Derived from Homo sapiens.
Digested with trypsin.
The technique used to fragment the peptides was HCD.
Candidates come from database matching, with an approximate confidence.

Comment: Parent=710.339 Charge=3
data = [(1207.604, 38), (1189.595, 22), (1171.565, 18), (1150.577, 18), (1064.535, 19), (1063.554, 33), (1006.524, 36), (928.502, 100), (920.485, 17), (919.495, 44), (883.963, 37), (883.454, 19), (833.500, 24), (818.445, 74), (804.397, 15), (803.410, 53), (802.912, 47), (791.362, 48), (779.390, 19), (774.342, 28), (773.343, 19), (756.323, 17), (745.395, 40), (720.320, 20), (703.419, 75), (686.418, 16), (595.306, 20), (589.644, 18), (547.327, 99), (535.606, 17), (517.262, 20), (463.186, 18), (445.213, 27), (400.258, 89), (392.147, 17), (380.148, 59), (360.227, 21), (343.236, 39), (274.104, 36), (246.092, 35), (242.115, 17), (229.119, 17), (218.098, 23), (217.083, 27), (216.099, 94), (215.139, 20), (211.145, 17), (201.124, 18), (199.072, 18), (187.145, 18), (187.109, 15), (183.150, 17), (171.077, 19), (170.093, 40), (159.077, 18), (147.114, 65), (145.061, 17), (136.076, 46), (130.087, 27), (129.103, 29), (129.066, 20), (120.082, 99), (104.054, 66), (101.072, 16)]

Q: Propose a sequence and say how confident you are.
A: TNLDEFAMGSGSTDGVFGPVK
Estimated probability: 0.99

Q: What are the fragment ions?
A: imm. M = 104.054, imm. F = 120.082, y1-H2O = 129.103, y1-NH3 = 130.087, internal GS = 145.061, y1 = 147.114, b2-NH3 = 199.072, internal LD-CO = 201.124, b2 = 216.099, internal TD = 217.083, internal LD = 229.119, internal TDG = 274.104, y3 = 343.236, internal DEF = 392.147, y4 = 400.258, internal DEFA = 463.186, y5 = 547.327, y7 = 703.419, b6 = 720.320, b7-H2O = 773.343, b7-NH3 = 774.342, b7 = 791.362, y8 = 818.445, y9 = 919.495, y10 = 1006.524, y11 = 1063.554, y12 = 1150.577, y13-H2O = 1189.595, y13 = 1207.604